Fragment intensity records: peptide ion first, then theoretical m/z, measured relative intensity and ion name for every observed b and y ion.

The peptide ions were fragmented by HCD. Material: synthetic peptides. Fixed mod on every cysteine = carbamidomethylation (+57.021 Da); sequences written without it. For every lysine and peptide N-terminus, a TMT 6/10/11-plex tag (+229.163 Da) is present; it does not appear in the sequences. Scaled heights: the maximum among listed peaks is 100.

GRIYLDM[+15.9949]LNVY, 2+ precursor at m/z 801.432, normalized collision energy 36
182.081	5	y1
281.150	4	y2
416.766	2	b5++
443.293	3	b2
474.279	100	b6++
547.797	20	b7++
556.377	1	b3
604.339	8	b8++
661.360	39	b9++
710.895	3	b10++
719.440	3	b4
832.524	3	b5
947.551	19	b6
1094.587	3	b7
1207.671	1	b8
1321.714	3	b9

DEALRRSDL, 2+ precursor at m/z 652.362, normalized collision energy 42
132.102	5	y1
247.129	5	y2
345.197	90	b1
407.735	12	b5++
415.746	5	y7++
474.240	50	b2
480.267	40	y8++
485.785	40	b6++
490.262	26	y4
529.301	45	b7++
545.277	57	b3
586.815	100	b8++
646.363	2	y5
658.361	40	b4
814.462	14	b5
959.527	7	y8

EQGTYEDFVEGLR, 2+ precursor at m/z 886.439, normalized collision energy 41
175.119	85	y1
288.203	7	y2
345.224	83	y3
359.213	64	b1
474.267	10	y4
487.271	31	b2
544.293	21	b3
573.336	11	y5
645.341	39	b4
720.404	100	y6
808.404	21	b5
835.431	18	y7
937.446	15	b6
964.473	7	y8
1052.473	86	b7
1127.537	7	y9
1199.542	17	b8
1228.584	4	y10
1285.606	10	y11
1298.610	3	b9
1413.664	5	y12
1427.653	3	b10
1597.758	4	b12

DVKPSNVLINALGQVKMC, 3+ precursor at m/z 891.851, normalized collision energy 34
179.048	3	y1
310.089	1	y2
345.197	10	b1
401.265	7	b3++
444.266	3	b2
493.308	3	b5++
550.329	50	b6++
599.863	78	b7++
656.405	100	b8++
667.347	21	y3
712.948	36	b9++
766.415	12	y4
769.969	47	b10++
801.523	8	b3
805.488	28	b11++
862.030	6	b12++
890.540	3	b13++
894.474	6	y5
951.495	30	y6
954.570	2	b14++
1004.104	1	b15++
1064.579	15	y7
1099.651	4	b6
1135.616	8	y8
1198.720	3	b7
1249.659	14	y9
1311.804	5	b8
1362.744	5	y10
1424.888	2	b9
1475.828	2	y11

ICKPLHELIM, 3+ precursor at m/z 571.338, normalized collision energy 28
150.058	17	y1
263.142	33	y2
430.775	25	b3++
535.843	83	b5++
604.373	75	b6++
668.894	100	b7++
725.436	75	b8++
781.978	8	b9++

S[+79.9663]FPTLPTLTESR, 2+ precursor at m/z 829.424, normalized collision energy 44
175.119	62	y1
262.151	100	y2
391.194	10	y3
397.169	37	b1
402.217	2	y7++
492.241	8	y4
544.237	3	b2
605.325	9	y5
706.373	4	y6
803.426	34	y7
855.422	3	b5
916.510	8	y8
1017.557	5	y9
1114.610	22	y10
1261.679	3	y11

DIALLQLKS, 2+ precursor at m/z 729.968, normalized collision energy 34
345.197	100	b1
458.281	58	b2
463.308	33	y2
529.318	75	b3
576.392	33	y3
642.402	83	b4
677.447	75	b8++
704.450	42	y4
755.486	50	b5
817.534	42	y5
883.545	42	b6
930.619	25	y6
996.629	17	b7
1001.656	33	y7
1114.740	25	y8

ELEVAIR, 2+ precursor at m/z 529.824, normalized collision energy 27
175.119	100	y1
288.203	3	y2
359.213	18	b1
458.309	27	y4
472.297	7	b2
587.351	5	y5
601.339	30	b3
700.435	26	y6
771.445	49	b5
884.529	26	b6

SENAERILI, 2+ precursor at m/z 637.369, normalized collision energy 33
132.102	4	y1
245.186	23	y2
317.202	14	b1
358.270	2	y3
446.245	25	b2
458.738	94	b6++
514.371	30	y4
515.280	39	b7++
560.288	15	b3
571.822	100	b8++
631.325	34	b4
643.414	3	y5
714.451	8	y6
760.367	27	b5
828.494	17	y7
957.536	8	y8

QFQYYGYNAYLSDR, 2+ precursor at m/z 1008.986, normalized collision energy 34
175.119	88	y1
290.146	6	y2
358.229	100	b1
377.178	11	y3
490.262	10	y4
505.297	39	b2
633.356	62	b3
653.325	8	y5
724.362	12	y6
796.419	43	b4
838.405	13	y7
959.482	25	b5
1001.469	8	y8
1016.504	21	b6
1058.490	22	y9
1179.567	12	b7
1221.553	22	y10
1293.610	10	b8
1364.647	10	b9
1384.617	15	y11
1512.675	10	y12
1659.744	10	y13

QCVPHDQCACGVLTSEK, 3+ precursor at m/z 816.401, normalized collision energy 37
358.229	13	b1
376.276	34	y1
426.223	20	b5++
483.737	56	b6++
505.318	17	y2
518.259	54	b2
547.766	47	b7++
592.350	39	y3
617.328	100	b3
627.781	33	b8++
663.300	20	b9++
693.398	58	y4
714.381	5	b4
743.315	11	b10++
771.826	24	b11++
806.482	58	y5
821.360	7	b12++
851.440	16	b5
867.411	2	y13++
905.551	8	y6
915.937	3	y14++
962.572	24	y7
965.472	2	y15++
966.466	17	b6
1094.525	5	b7
1122.603	17	y8
1193.640	9	y9
1254.556	1	b8
1325.593	2	b9
1353.670	6	y10
1481.729	1	y11

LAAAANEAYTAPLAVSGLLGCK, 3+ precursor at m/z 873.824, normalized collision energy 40
343.254	53	b1
376.276	69	y1
414.291	13	b2
485.328	35	b3
536.306	33	y2
556.366	78	b4
593.328	100	y3
627.403	67	b5
706.412	48	y4
741.446	46	b6
819.496	11	y5
870.488	63	b7
876.517	36	y6
941.525	81	b8
963.549	52	y7
1062.618	20	y8
1104.589	27	b9
1133.655	15	y9
1205.636	22	b10
1246.739	6	y10
1276.673	20	b11
1343.792	24	y11

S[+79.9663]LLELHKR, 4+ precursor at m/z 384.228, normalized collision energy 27
175.119	6	y1
223.817	2	y3+++
261.511	6	y4+++
266.692	3	y2++
335.222	19	y3++
342.220	2	y6+++
391.764	47	y4++
397.169	6	b1
456.285	100	y5++
510.253	9	b2
512.827	8	y6++
623.337	5	b3
752.379	1	b4